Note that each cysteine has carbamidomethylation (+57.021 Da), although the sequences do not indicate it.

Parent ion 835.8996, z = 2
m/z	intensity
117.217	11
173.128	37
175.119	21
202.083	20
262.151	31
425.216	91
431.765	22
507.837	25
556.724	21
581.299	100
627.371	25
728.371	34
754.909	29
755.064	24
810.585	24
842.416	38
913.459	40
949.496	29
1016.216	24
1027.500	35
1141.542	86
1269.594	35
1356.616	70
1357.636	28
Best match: SLNSGANNANFGVYSR, 99%
Modifications: none; Precursor mass error: +2.3 ppm; Share of listed intensity explained: 71%; Cleavages seen: 11 of 15; Protein match: Vacuolating cytotoxin autotransporter (vacA, Q9ZKW5); Protein positions: 1076-1091; Taxon: Helicobacter pylori; Measured neutral mass: 1669.785 Da
Fragment assignments:
mz,ion
173.128,a2
175.119,y1
202.083,internal NS
262.151,y2
425.216,y3
581.299,y5
728.371,y6
842.416,y7
913.459,y8
1027.500,y9
1141.542,y10
1269.594,y12
1356.616,y13

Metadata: The sample: organism: Helicobacter pylori. Peptides were produced with trypsin as the protease.